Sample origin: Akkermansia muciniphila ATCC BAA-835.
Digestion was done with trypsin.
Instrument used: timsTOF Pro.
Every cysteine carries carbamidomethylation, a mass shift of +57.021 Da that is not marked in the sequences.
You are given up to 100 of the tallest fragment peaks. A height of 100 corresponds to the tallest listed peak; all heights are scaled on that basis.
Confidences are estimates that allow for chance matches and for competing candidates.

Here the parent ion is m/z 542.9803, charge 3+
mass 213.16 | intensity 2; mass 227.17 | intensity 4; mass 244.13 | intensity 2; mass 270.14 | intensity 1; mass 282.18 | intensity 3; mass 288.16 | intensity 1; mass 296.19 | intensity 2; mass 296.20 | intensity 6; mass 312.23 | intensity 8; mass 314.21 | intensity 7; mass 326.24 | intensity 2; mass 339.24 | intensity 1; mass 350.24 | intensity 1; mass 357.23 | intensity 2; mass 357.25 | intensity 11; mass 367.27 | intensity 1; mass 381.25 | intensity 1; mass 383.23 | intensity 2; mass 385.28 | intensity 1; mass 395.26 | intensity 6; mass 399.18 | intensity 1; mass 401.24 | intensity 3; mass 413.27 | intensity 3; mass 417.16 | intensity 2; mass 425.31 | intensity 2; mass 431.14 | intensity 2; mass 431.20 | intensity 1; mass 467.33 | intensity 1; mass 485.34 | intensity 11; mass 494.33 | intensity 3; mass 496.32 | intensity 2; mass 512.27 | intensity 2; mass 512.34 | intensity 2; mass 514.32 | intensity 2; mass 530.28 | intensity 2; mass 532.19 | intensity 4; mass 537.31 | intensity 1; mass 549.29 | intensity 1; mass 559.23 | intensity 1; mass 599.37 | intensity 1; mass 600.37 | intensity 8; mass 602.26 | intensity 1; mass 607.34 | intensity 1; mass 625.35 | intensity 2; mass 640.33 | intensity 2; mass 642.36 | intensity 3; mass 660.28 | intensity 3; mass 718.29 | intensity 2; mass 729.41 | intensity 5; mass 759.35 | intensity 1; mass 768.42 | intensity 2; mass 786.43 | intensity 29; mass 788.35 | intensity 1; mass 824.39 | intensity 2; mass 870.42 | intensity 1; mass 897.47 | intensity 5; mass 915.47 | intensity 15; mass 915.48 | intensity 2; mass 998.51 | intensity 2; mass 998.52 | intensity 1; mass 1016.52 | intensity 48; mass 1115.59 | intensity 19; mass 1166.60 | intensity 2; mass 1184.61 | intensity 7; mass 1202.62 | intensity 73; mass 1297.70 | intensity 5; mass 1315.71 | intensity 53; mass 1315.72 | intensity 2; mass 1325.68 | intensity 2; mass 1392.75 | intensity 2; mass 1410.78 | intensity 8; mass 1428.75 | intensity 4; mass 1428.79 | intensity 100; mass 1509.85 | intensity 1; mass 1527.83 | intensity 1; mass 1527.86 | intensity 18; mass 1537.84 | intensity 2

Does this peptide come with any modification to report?
No modifications to list.

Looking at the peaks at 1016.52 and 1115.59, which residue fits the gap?
Gap 99.07: valine (V), residue mass 99.07.

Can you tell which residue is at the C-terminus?
Residue: lysine (K).

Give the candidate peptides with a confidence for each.
VVLLSVTEGEDKPLK
Posterior probability: 99%

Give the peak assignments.
- y3, 357.25
- y4, 485.34
- y5, 600.37
- y6, 729.41
- y7, 786.43
- y8, 915.48
- y9, 1016.52
- y10, 1115.59
- y11, 1202.62
- y12, 1315.71
- y13, 1428.79
- y14, 1527.86
- b3, 312.23
- b4, 425.31
- b5, 512.34
- y3-H2O, 339.24
- y7-H2O, 768.42
- y8-H2O, 897.47
- y9-H2O, 998.51
- y10-H2O^2, 549.29
- y11-H2O, 1184.61
- y12-H2O, 1297.70
- y13-H2O, 1410.78
- y14-H2O, 1509.85
- b5-H2O, 494.33
- precursor-NH3^3, 537.31
- int VL, 213.16
- int LL, 227.17
- int SVT-H2O, 270.14
- int SVT, 288.16
- int LLS-H2O, 296.20
- int LLS, 314.21
- int VLL, 326.24
- int LSVT, 401.24
- int VLLS, 413.27
- int TEGE, 417.16
- int EGED, 431.14

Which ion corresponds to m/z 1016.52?
That's y9 at m/z 1016.52, in other words the last 9 residues (TEGEDKPLK), charge 1+.

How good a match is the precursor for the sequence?
theoretical_mz=542.9819; error=-3.0 ppm.

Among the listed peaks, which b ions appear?
b3, b4 and b5.